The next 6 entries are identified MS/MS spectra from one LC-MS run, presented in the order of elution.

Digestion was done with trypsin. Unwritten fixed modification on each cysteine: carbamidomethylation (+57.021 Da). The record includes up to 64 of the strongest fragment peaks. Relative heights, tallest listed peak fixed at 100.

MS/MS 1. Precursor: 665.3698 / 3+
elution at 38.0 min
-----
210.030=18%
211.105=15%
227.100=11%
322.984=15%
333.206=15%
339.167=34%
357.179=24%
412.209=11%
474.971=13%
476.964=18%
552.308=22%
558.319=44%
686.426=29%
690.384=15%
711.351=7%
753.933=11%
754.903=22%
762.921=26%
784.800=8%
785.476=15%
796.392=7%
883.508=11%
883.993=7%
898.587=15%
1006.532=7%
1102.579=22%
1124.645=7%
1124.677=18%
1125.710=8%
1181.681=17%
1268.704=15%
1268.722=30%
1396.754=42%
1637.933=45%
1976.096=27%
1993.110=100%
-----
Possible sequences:
  EVQLQQSGPELVKPGASVK, confident, 99%
Peak annotations: b2-H2O = 211.11 | b3-H2O = 339.17 | b3 = 357.18 | y6 = 558.32 | y7 = 686.43 | y14-NH3 2+ = 690.38 | y15 2+ = 762.92 | y8 = 785.48 | b7-NH3 = 796.39 | y17 2+ = 883.51 | y9 = 898.59 | y11 = 1124.68 | y12 = 1181.68 | y13 = 1268.72 | y14 = 1396.75 | y16 = 1637.93

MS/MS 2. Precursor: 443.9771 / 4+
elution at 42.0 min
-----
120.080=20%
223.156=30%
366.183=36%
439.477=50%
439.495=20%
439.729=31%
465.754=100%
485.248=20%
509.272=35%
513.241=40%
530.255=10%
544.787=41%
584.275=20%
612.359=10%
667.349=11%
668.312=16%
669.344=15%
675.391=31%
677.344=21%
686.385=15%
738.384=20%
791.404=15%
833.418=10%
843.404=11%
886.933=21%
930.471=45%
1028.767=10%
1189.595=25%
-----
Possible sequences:
  HIDFATASPFGGSRPGR, fairly confident, 90%
Peak annotations: Imm-F = 120.08 | a2 = 223.16 | b3 = 366.18 | parent-H2O 4+ = 439.48 | parent-NH3 4+ = 439.73 | y9 2+ = 465.75 | y10 2+ = 509.27 | b4 = 513.24 | y11 2+ = 544.79 | b5 = 584.28 | y7-NH3 = 669.34 | y7 = 686.39 | b8 = 843.40 | y12 = 1189.60

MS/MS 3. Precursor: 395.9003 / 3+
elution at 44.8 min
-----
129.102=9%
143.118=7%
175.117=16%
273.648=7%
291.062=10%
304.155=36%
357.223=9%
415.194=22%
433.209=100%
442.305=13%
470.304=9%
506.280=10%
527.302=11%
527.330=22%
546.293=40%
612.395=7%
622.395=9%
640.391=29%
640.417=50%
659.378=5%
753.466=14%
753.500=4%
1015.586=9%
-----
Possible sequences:
  GIKLDIIEER, fairly confident, 85%
Peak annotations: a2 = 143.12 | y1 = 175.12 | y4 2+ = 273.65 | y3-H2O = 415.19 | y3 = 433.21 | internal-IKLD = 470.30 | b9 2+ = 506.28 | b5 = 527.33 | y4 = 546.29 | b6-H2O = 622.40 | b6 = 640.39 | y5 = 659.38 | b7 = 753.50 | y8 = 1015.59

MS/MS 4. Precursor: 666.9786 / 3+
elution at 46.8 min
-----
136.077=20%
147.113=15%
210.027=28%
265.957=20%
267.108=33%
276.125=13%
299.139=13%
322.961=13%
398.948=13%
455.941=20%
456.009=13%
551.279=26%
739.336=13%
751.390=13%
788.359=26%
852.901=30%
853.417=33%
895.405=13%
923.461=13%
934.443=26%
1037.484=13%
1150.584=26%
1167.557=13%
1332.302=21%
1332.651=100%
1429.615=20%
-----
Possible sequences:
  MYEVYYLDKNEEFQK, fairly confident, 90%
Peak annotations: Imm-Y = 136.08 | y1 = 147.11 | y4 = 551.28 | y13 2+ = 852.90 | y14 2+ = 934.44 | y8 = 1037.48 | y9 = 1150.58

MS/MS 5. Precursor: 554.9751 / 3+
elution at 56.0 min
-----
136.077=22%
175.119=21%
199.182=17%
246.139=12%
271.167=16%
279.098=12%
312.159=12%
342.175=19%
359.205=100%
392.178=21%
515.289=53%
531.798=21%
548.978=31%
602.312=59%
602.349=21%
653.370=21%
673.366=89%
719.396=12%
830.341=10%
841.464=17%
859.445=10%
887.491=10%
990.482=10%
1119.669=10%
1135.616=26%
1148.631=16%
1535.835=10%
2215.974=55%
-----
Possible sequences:
  LLIYDASTLASGVPSR, fairly confident, 90%
Peak annotations: Imm-Y = 136.08 | y1 = 175.12 | a2 = 199.18 | internal-YD = 279.10 | y3-NH3 = 342.18 | y3 = 359.21 | y5 = 515.29 | parent-H2O 3+ = 548.98 | y7 = 673.37 | b8-H2O = 859.45 | y9 = 887.49 | b11 = 1148.63

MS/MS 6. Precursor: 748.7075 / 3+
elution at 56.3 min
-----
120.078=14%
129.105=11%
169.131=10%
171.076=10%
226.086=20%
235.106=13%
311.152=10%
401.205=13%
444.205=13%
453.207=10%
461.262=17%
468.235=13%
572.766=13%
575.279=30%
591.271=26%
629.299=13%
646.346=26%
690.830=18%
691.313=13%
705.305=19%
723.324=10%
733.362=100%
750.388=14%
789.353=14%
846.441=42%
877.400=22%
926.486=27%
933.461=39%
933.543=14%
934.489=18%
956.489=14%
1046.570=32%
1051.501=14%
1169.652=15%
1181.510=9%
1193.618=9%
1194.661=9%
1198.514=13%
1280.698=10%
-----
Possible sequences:
  QSNNKYAASSFLSLSANQWK, fairly confident, 90%
Peak annotations: Imm-F = 120.08 | internal-YA = 235.11 | y4 = 575.28 | b11-NH3 2+ = 591.27 | y5-NH3 = 629.30 | b13-H2O 2+ = 690.83 | b13-NH3 2+ = 691.31 | y6 = 733.36 | b7-NH3 = 789.35 | y7 = 846.44 | b8 = 877.40 | y8 = 933.46 | y9 = 1046.57 | b10 = 1051.50 | b11-NH3 = 1181.51 | y10 = 1193.62